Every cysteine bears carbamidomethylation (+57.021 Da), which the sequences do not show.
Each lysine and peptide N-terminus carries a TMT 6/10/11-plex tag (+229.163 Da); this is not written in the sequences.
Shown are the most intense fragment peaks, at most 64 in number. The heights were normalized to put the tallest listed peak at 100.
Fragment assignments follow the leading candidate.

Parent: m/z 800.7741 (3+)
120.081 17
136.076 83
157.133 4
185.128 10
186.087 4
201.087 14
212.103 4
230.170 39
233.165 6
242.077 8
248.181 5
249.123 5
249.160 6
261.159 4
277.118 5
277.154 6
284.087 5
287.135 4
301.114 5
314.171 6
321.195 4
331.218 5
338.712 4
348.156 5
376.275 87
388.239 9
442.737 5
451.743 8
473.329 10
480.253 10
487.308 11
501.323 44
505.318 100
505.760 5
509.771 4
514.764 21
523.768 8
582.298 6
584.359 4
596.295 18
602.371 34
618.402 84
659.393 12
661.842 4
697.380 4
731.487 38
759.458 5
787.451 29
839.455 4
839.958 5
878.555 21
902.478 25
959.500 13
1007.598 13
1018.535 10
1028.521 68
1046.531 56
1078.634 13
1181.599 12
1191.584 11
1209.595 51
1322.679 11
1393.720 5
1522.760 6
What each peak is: 376.275 [y1]; 505.318 [y2]; 618.402 [y3]; 731.487 [y4]; 878.555 [y5]; 1007.598 [y6]; 1078.634 [y7]; 331.218 [b1]; 388.239 [b2]; 501.323 [b3]; 602.371 [b4]; 659.393 [b5]; 787.451 [b6]; 902.478 [b7]; 959.500 [b8]; 1046.531 [b9]; 1209.595 [b10]; 1322.679 [b11]; 1393.720 [b12]; 1522.760 [b13]; 487.308 [y2-H2O]; 584.359 [b4-H2O]; 1028.521 [b9-H2O]; 1191.584 [b10-H2O]; 473.329 [a3]; 759.458 [a6]; 1018.535 [a9]; 1181.599 [a10]; 157.133 [internal LA-CO]; 185.128 [internal LA]; 186.087 [internal GQ]; 201.087 [internal AE]; 233.165 [internal FL-CO]; 249.123 [internal EF-CO]; 249.160 [internal YL-CO]; 261.159 [internal FL]; 277.118 [internal EF]; 277.154 [internal YL]; 287.135 [internal TGQ]; 301.114 [internal GQD]; 314.171 [internal LAE]; 348.156 [internal AEF]; 120.081 [imm. F]; 136.076 [imm. Y]; 230.170 [intact tag]
Call: TGITGQDGSYLAEFLLEK (99%)
Modified residues: only the fixed ones | Theoretical neutral mass: 2399.2990 Da | Matched intensity: 88% | Cleavages seen: 17 of 17 | Protein: GDP-mannose 4,6 dehydratase (GMDS, O60547) | Protein's organism: Homo sapiens | Cleavage: one end was not made by the enzyme

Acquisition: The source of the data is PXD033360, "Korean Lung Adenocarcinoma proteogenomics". The origin of the sample is Homo sapiens. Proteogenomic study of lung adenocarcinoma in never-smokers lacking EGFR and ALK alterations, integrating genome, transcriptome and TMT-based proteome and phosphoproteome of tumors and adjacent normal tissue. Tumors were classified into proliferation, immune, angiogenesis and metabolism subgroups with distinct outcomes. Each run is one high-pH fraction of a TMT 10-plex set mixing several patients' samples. Sample conditions: material: lung tissue; clinical group: never-smoker lung adenocarcinoma without EGFR or ALK alteration; extract: tryptic peptides, high-pH reversed-phase fraction, global proteome; fraction: 21. Proteins were cut into peptides with trypsin. Peptides were fragmented with HCD and the spectra were recorded on Q Exactive.